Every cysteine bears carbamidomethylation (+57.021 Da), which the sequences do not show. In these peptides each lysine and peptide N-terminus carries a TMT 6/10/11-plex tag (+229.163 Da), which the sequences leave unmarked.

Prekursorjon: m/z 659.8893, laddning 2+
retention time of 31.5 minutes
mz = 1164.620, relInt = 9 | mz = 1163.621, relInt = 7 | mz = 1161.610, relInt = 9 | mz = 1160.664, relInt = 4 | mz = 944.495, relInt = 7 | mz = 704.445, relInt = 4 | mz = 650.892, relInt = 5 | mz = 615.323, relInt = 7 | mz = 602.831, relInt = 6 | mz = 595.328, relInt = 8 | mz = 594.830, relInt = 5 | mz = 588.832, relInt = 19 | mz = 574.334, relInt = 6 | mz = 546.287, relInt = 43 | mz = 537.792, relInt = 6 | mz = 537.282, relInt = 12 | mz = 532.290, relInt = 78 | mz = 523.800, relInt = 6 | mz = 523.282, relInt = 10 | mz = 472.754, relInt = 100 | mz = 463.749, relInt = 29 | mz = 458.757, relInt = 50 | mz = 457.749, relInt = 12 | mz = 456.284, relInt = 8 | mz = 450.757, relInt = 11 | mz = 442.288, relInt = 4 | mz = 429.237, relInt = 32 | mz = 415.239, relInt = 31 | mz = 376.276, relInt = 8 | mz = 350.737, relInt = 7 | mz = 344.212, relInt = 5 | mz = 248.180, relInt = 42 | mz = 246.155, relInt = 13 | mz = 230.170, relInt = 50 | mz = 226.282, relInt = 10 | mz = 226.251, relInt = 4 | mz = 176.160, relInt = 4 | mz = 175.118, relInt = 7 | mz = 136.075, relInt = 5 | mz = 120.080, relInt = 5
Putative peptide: NVGDITNK (90%)
Modified residues: only the fixed ones
Elemental formula: C51[13C]8H101N13[15N]2O18
Precursor mass error: -1.3 ppm
Backbone bonds with an ion: 3 of 7
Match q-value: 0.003
Protein's organism: Homo sapiens
Neutral mass: 1317.764 Da
Residues the ladder does not order: V2-D4, I5-N7
Labelled peaks: cleaved tag at 230.170 | b1 at 344.212 | y1 at 376.276 | y3-NH3 at 574.334 | b4 at 615.323 | p-H2O 2+ at 650.892 | y4 at 704.445

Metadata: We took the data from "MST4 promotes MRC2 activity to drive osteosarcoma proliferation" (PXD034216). Source organism: Homo sapiens. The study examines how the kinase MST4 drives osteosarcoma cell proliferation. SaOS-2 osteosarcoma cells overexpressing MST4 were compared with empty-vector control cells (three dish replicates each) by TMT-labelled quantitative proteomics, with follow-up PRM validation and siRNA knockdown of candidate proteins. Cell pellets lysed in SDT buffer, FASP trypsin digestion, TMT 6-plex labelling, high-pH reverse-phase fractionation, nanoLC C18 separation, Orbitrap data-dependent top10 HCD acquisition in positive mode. Conditions of this sample: strain: SaOS-2; material: osteosarcoma cells; tmt mix: MST4 overexpression and empty vector control, three replicates each. Proteolytic enzyme: trypsin. Spectra were acquired by HCD fragmentation; the instrument was Orbitrap Fusion.